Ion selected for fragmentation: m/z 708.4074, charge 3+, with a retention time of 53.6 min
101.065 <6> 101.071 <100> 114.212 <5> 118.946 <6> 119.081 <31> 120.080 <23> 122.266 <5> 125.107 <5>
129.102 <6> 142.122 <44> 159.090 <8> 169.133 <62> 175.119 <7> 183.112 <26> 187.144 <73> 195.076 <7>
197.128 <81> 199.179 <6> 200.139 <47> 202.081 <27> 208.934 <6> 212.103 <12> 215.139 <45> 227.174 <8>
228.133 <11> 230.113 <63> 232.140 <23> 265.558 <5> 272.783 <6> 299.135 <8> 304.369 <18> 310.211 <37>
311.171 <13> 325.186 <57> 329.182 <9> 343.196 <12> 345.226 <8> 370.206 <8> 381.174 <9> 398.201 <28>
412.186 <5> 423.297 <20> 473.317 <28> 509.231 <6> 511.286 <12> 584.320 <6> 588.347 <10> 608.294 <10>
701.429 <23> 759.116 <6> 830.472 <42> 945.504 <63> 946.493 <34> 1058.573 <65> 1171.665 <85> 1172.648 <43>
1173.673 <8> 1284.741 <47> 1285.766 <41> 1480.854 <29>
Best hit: ITQVSNPVILIDEIDKLGR, near certain, 99%
Modified residues: none | Explained intensity: 71% | Protein match: Lon proteolytic domain-containing protein (PCOR1329_LOCUS40397, A0ABN9TM32) | Location: 670-688 | Residues the ladder does not order: I1-T2, V4-N6, P7-V8
Annotation:
m/z 101.07: Imm-Q
m/z 175.12: y1+
m/z 187.14: a2+
m/z 197.13: b2-H2O+
m/z 199.18: internal IL-CO
m/z 200.14: internal QV-CO
m/z 202.08: internal SN
m/z 212.10: internal NP
m/z 215.14: b2+
m/z 227.17: internal IL
m/z 228.13: internal QV
m/z 230.11: internal TQ
m/z 232.14: y2+
m/z 299.14: internal SNP
m/z 310.21: internal PVI
m/z 311.17: internal NPV
m/z 325.19: b3-H2O+
m/z 329.18: internal TQV
m/z 343.20: b3+
m/z 345.23: y3+
m/z 398.20: internal VSNP
m/z 423.30: internal PVIL
m/z 473.32: y4+
m/z 511.29: b5-H2O+
m/z 588.35: y5+
m/z 701.43: y6+
m/z 830.47: y7+
m/z 945.50: y8+
m/z 1058.57: y9+
m/z 1171.67: y10+
m/z 1284.74: y11+
m/z 1480.85: y13+

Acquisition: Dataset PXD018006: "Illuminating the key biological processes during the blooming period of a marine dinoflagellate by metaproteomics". The specimen is from Prorocentrum donghaiense. Conditions of this sample: material: cells (field phytoplankton); setting: coastal sea, dinoflagellate bloom area; extract: tryptic peptides, high-pH reversed-phase fraction. Protease for the digest: trypsin. Spectra were acquired by HCD fragmentation; the instrument was Q Exactive HF.